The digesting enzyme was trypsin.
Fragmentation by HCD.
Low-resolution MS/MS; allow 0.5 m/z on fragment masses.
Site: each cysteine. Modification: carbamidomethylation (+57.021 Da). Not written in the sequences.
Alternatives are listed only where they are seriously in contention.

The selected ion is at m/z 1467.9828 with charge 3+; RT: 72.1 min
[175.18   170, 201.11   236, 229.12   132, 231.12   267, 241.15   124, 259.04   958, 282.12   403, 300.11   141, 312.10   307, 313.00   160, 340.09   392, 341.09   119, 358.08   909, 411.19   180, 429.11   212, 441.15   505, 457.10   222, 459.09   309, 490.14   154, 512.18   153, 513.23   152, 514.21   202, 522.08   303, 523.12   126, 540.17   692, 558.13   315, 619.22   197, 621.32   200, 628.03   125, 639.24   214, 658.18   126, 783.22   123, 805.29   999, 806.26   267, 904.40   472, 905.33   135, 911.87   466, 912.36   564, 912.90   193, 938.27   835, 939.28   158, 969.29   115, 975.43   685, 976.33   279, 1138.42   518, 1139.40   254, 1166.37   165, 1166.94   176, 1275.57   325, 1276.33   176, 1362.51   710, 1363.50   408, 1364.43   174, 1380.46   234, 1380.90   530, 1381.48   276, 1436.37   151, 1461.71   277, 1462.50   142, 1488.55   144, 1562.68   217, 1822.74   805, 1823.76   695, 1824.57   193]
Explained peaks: y1 at 175.18, y3 at 490.14, y4 at 619.22, y6 at 805.29, y7 at 904.40, y8 at 975.43, y9 at 1138.42, y10 at 1275.57, y11 at 1362.51, y12 at 1461.71, y13 at 1562.68, y15 at 1822.74, y15(2+) at 911.87, y19(2+) at 1166.94, y23(2+) at 1380.90, y25(2+) at 1488.55, b2 at 259.04, b3 at 358.08, b4 at 457.10, b4(2+) at 229.12, b5 at 558.13, b3-18 at 340.09, b5-18 at 540.17, b6-18 at 639.24, a2 at 231.12, y16(2+) or b19-18(2+) at 969.29, y6 iso1 at 806.26, y7 iso1 at 905.33, y8 iso1 at 976.33, y9 iso1 at 1139.40, y11 iso1 at 1363.50, y15 iso1 at 1823.76
ID: EEVVTVGNSVDQGLSQPTDDSCFDPYTVSHYAVGEEWER (99%)
Mods: only the fixed ones | Molecular formula: C189H277N49O71S | Backbone bonds with an ion: 19 of 38 | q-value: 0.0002 | Order not shown by the fragments: V6-L14, S15-Q16, P17-D20, S21-D24, P25-Y26, G34-E35, W37-E38